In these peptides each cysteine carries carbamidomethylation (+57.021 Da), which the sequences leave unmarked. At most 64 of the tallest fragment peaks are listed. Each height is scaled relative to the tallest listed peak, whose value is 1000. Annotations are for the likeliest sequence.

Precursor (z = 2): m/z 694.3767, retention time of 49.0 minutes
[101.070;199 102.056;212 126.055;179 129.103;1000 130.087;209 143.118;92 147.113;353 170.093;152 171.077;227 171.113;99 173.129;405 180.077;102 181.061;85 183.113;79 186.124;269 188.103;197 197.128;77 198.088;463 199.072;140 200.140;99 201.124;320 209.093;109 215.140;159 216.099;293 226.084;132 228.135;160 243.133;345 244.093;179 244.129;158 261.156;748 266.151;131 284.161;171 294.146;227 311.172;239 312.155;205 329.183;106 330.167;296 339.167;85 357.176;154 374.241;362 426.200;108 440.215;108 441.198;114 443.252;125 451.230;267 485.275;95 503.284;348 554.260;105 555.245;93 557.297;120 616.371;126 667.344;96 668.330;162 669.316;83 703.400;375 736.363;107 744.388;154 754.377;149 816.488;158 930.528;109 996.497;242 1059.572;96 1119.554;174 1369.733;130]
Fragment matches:
- 147.113: y1+
- 261.156: y2+
- 374.241: y3+
- 503.284: y4+
- 616.371: y5+
- 703.400: y6+
- 816.488: y7+
- 930.528: y8+
- 1059.572: y9+
- 216.099: b2+
- 329.183: b3+
- 129.103: y1-H2O+
- 130.087: y1-NH3+
- 244.129: y2-NH3+
- 485.275: y4-H2O+
- 198.088: b2-H2O+
- 199.072: b2-NH3+
- 311.172: b3-H2O+
- 312.155: b3-NH3+
- 440.215: b4-H2O+
- 441.198: b4-NH3+
- 554.260: b5-H2O+
- 555.245: b5-NH3+
- 667.344: b6-H2O+
- 668.330: b6-NH3+
- 754.377: b7-H2O+
- 996.497: b9-H2O+
- 101.070: a1+
- 188.103: a2+
- 173.129: int(SI-CO)
- 183.113: int(SI-H2O)
- 200.140: int(NL-CO)
- 201.124: int(SI)
- 215.140: int(IE-CO)
- 226.084: int(EN-H2O)
- 228.135: int(NL)
- 243.133: int(IE)
- 244.093: int(EN)
- 330.167: int(SIE)
- 339.167: int(IEN-H2O)
- 357.176: int(IEN)
- 443.252: int(LSIE)
- 102.056: E immonium
Possible peptides:
* QSIENLSIEINK 0.99
Modifications: none; Molecular formula: C59H102N16O22; Monoisotopic mass: 1386.7355 Da; Error: +2.4 ppm; Intensity explained: 76%; Bond coverage: 10 of 11; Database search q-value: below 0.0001; Observed mass: 1386.739 Da; Order not shown by the fragments: Q1-S2

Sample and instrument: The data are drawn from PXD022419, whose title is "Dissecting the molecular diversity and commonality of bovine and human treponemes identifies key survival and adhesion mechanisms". The sample: material: cell pellet. Proteins were cut into peptides with trypsin. Tandem mass spectra were obtained on Q Exactive.